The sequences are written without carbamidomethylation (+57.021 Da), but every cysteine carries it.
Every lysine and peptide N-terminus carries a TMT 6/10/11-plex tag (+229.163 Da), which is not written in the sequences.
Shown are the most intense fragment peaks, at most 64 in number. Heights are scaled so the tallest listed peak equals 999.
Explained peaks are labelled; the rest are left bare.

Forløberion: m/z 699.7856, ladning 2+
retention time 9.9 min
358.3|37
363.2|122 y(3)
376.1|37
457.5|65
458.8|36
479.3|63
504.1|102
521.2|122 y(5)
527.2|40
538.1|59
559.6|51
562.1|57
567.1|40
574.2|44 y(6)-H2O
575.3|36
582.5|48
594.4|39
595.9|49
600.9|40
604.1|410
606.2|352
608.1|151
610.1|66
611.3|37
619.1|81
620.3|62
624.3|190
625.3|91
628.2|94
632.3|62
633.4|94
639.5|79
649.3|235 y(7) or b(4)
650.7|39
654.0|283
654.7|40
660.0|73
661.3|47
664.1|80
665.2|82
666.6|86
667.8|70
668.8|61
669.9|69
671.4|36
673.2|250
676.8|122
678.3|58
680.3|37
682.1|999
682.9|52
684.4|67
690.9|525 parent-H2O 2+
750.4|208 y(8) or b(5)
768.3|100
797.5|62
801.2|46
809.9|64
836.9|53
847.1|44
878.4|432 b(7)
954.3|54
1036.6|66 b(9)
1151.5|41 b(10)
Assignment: DCGSTGAGTDND
Reliability: 0.98
Molecular formula: C49[13C]4H84N15[15N]O26S; Precursor mass error: -0.1 ppm; Matched intensity: 24%; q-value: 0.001; From protein: BEN domain-containing protein 3 (BEND3, Q5T5X7); Position in protein: 178-189

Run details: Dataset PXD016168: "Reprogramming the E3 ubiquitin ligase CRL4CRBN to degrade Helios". Sample organism: Homo sapiens. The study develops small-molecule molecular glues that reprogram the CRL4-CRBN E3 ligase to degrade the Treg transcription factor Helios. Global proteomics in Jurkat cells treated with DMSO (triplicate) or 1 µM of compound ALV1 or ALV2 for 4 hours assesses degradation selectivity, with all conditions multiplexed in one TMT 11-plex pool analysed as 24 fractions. Experimental condition: run type: fraction series; strain: Jurkat; material: cells; health: T-cell acute lymphoblastic leukemia cell line; time: 4 hours; tmt channels: vehicle (DMSO) x3, ALV1 1 µM, ALV2 1 µM; fraction: 20. Proteins were subjected to digestion with trypsin. Instrument used: Orbitrap Fusion Lumos. Fragmentation used: CID. Fragments were measured at unit resolution, so match them within 0.5 m/z.